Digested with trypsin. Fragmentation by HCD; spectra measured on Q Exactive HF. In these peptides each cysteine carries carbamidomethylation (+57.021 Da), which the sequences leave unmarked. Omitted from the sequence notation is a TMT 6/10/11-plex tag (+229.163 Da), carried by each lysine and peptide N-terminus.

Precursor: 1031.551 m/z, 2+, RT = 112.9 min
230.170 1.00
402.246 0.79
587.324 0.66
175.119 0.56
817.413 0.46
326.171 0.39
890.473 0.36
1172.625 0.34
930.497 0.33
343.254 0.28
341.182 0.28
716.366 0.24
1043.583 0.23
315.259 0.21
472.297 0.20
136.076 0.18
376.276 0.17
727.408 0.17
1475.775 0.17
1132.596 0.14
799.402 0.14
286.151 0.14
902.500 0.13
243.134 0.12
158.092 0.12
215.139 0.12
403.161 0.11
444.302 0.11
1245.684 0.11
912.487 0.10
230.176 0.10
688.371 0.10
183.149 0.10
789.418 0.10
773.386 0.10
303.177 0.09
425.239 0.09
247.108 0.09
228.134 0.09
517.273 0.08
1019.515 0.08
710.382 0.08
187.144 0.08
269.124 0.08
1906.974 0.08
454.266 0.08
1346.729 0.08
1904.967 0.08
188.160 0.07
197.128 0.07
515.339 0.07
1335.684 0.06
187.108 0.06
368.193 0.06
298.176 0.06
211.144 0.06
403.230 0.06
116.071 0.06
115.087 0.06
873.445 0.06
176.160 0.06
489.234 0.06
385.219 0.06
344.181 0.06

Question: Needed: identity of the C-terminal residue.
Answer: R = arginine.

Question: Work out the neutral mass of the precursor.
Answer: Multiplying (m/z − 1.00728) by 2 gives a neutral mass of 2061.087 Da.

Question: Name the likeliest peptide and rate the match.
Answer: {"LEDETILEYPIDVQR": 0.99}

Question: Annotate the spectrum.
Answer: 230.170: intact tag; 402.246: y3; 587.324: b3; 175.119: y1; 817.413: b5; 326.171: int. PID; 890.473: y7; 1172.625: b8; 930.497: b6; 343.254: b1; 716.366: b4; 1043.583: b7; 315.259: a1; 472.297: b2; 136.076: immonium Y; 727.408: y6; 1475.775: y12; 1132.596: y9; 799.402: b5-H2O; 286.151: y2-NH3; 902.500: a6; 243.134: int. LE; 158.092: y1-NH3; 215.139: int. TI; 444.302: a2; 1245.684: y10; 912.487: b6-H2O; 688.371: a4; 183.149: int. PI-CO; 789.418: a5; 303.177: y2; 425.239: int. PIDV; 228.134: int. VQ; 517.273: y4; 1019.515: y8; 710.382: y6-NH3; 187.144: int. TI-CO; 1346.729: y11; 197.128: int. TI-H2O; 1335.684: b9; 211.144: int. PI; 873.445: y7-NH3; 489.234: int. YPID; 385.219: y3-NH3; 344.181: int. ETI

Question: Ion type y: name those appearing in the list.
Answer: y1, y2, y3, y4, y6, y7, y8, y9, y10, y11 and y12.

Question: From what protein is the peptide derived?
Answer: Unconventional myosin-Vb (MYO5B, Q9ULV0), residues 42 to 56.

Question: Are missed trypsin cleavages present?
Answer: No site was missed.